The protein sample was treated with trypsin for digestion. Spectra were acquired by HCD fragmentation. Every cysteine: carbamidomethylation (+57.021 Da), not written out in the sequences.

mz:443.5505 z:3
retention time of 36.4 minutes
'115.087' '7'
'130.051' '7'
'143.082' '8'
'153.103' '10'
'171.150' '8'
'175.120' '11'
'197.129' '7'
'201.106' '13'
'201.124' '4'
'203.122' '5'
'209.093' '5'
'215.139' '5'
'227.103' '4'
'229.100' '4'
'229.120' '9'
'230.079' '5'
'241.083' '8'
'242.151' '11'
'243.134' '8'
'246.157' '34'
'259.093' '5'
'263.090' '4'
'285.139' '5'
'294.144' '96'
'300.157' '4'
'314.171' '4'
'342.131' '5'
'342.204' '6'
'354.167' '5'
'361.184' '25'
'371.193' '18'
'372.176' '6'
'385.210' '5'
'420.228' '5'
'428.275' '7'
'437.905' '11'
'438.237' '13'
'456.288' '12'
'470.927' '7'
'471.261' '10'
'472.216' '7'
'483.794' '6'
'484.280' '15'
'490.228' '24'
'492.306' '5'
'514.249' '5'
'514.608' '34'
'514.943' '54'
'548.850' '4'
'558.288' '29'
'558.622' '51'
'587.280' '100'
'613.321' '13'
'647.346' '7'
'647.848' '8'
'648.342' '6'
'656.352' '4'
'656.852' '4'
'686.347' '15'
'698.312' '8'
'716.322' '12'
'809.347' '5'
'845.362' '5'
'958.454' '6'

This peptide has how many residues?
12 residues long.

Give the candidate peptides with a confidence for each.
* AAVELEEPEDAR, 99%

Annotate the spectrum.
m/z 115.09: a(2)
m/z 143.08: b(2)
m/z 175.12: y(1)
m/z 201.12: int(VE-CO)
m/z 209.09: int(EP-H2O)
m/z 215.14: int(EL-CO)
m/z 227.10: int(EP)
m/z 229.12: int(VE)
m/z 241.08: int(EE-H2O)
m/z 242.15: b(3)
m/z 243.13: int(EL)
m/z 246.16: y(2)
m/z 259.09: int(EE)
m/z 285.14: y(5)-H2O²⁺
m/z 294.14: y(5)²⁺
m/z 300.16: int(AVE)
m/z 342.13: int(PED)
m/z 342.20: int(VEL)
m/z 354.17: int(ELE-H2O)
m/z 361.18: y(3)
m/z 371.19: b(4)
m/z 372.18: int(ELE)
m/z 472.22: y(4)-H2O
m/z 484.28: b(5)
m/z 490.23: y(4)
m/z 587.28: y(5)
m/z 613.32: b(6)
m/z 698.31: y(6)-H2O
m/z 716.32: y(6)
m/z 845.36: y(7)
m/z 958.45: y(8)

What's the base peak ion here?
Ion: y(5). m/z: 587.280. Corresponds to the last 5 residues (PEDAR), charge 1+.